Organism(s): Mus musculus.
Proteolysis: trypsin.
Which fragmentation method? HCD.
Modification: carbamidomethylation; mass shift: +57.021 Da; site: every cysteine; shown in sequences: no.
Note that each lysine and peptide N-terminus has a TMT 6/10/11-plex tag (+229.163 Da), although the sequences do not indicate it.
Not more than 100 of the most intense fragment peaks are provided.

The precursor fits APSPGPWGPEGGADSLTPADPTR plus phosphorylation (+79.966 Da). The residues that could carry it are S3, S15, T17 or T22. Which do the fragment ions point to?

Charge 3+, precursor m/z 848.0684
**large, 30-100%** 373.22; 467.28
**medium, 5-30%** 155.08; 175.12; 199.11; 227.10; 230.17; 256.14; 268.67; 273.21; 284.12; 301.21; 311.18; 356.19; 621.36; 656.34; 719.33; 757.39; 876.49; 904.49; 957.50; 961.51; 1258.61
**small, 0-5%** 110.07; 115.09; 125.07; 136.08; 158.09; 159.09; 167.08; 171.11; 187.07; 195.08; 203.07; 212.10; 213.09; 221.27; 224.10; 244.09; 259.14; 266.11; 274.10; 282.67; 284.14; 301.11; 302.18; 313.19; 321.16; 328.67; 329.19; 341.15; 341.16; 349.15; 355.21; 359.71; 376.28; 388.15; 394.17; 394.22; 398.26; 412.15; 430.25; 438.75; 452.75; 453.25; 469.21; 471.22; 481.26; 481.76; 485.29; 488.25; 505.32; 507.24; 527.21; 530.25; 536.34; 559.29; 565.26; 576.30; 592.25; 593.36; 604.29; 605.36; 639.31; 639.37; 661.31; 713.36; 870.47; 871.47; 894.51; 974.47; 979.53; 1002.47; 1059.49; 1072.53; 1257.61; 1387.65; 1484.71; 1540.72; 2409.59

On the basis of b5+ at 719.33, y9+ at 957.50 and b7+ at 1002.47, the site that fits is S3, not S15. Judged by b5+ at 719.33, y7+ at 757.39 and y9+ at 957.50, the fit is to S3 and not to T17. S3 fits y3+ at 373.22, y6+ at 656.34 and y7+ at 757.39; the alternative, T22, fails to. Localized to S3: APS[Phospho]PGPWGPEGGADSLTPADPTR.

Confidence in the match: confident
Matched peaks: 155.08 is internal PG | 158.09 is y1-NH3+ | 159.09 is imm(W) | 171.11 is internal TP-CO | 175.12 is y1+ | 187.07 is internal EG | 199.11 is internal TP | 203.07 is internal DS | 213.09 is internal DP | 227.10 is internal PE | 230.17 is tag ion | 244.09 is internal EGG | 256.14 is internal PW-CO | 259.14 is y2-NH3+ | 266.11 is internal GPE-H2O | 273.21 is a1+ | 274.10 is internal ADS | 284.12 is internal GPE | 284.14 is internal PW | 301.11 is internal GGAD | 301.21 is b1+ | 328.67 is y6++ | 341.15 is internal GPEG | 341.16 is internal GPW | 355.21 is y3-H2O+ | 356.19 is y3-NH3+ | 373.22 is y3+ | 398.26 is b2+ | 467.28 is b3-H3PO4+ | 471.22 is y4-NH3+ | 488.25 is y4+ | 527.21 is internal PEGGAD | 559.29 is y5+ | 565.26 is b3+ | 621.36 is b5-H3PO4+ | 639.31 is y6-NH3+ | 656.34 is y6+ | 719.33 is b5+ | 757.39 is y7+ | 870.47 is y8+ | 904.49 is b7-H3PO4+ | 957.50 is y9+ | 961.51 is b8-H3PO4+ | 974.47 is a7+ | 1002.47 is b7+ | 1059.49 is b8+ | 1072.53 is y10+ | 1257.61 is y13+ | 1258.61 is y13+ M+1 | 1540.72 is y16+